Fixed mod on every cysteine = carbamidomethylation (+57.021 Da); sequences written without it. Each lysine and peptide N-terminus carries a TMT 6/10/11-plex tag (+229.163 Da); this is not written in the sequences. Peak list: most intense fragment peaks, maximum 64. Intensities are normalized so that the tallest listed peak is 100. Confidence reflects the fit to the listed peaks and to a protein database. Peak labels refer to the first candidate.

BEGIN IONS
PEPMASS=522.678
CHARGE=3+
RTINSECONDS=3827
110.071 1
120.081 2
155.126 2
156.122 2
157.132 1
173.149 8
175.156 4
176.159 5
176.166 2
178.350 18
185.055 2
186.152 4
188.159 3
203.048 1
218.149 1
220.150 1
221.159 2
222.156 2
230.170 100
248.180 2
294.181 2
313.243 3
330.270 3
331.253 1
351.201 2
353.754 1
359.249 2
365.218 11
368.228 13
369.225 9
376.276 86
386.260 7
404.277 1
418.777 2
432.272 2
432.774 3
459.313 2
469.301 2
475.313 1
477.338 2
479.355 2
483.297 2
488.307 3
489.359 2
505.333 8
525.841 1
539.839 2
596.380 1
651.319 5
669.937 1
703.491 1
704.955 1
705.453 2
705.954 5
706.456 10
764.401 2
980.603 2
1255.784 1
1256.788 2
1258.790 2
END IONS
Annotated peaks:
y(1) +K	376.276
y(2) +L	489.359
y(4) +TL	703.491
b(3)++ +KFE	432.272
y(1)-NH3	359.249
imm. F	120.081
whole tag	230.170
Top candidate: KFETLLK
Confidence: probable, 90%
Modified residues: only the fixed ones | Molecular formula: C66[13C]12H131N12[15N]3O17 | Backbone bonds with an ion: 3 of 6 | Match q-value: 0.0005 | From protein: tRNA (cytosine(72)-C(5))-methyltransferase NSUN6 (NSUN6, Q8TEA1) | Protein positions: 38-44 | Stretches of unproven order: K1-E3, T4-L5

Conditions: The study's record names Homo sapiens and Mus musculus. The study profiles proteome, phosphoproteome and enriched kinome of estrogen receptor-positive breast cancer patient-derived xenograft tumors, including ESR1 fusion-driven models, to find kinase reprogramming that could be targeted. Tumors were compared in multiplexed TMT experiments with deep fractionation and by targeted kinobead assays. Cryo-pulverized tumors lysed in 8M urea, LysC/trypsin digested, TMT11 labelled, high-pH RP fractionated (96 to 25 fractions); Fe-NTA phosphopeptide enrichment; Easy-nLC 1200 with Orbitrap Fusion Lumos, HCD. Sample conditions: material: patient-derived xenograft tumor; clinical group: ER-positive breast cancer; fraction: 04. The protein sample was treated with trypsin for digestion. Fragment ions were generated by HCD.